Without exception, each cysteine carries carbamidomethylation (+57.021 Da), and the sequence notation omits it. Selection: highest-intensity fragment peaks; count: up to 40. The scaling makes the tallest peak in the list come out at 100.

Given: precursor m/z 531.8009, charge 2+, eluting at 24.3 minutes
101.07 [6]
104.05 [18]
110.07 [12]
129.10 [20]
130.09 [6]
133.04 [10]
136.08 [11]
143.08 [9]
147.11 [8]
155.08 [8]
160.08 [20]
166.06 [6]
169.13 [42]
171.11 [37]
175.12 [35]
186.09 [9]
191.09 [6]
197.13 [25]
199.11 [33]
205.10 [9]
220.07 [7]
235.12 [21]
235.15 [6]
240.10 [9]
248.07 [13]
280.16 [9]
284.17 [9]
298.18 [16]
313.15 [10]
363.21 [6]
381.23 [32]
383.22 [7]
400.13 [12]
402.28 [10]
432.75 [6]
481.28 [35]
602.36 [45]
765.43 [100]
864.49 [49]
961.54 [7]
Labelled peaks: y1 +R at 175.12, y3 +VK at 402.28, y5 +AE at 602.36, y6 +Y at 765.43, y6^2 at 383.22, y7 +V at 864.49, y7^2 at 432.75, y8 +P at 961.54, y8^2 at 481.28, b2 +TP at 199.11, b3 +V at 298.18, b3-18 at 280.16, a2 at 171.11, internal PV-28 at 169.13, internal PV at 197.13, Y immonium at 136.08
What it could be:
  TPVYAEVKR, probability 99%
Share of listed intensity explained: 63% | Backbone bonds with an ion: 6 of 8 | Precursor neutral mass: 1061.587 Da

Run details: The biological material was derived from Homo sapiens. The sample: material: liver tissue; method: LC-MS/MS, Q Exactive HF. Digested with trypsin. The experiment used HCD for fragmentation.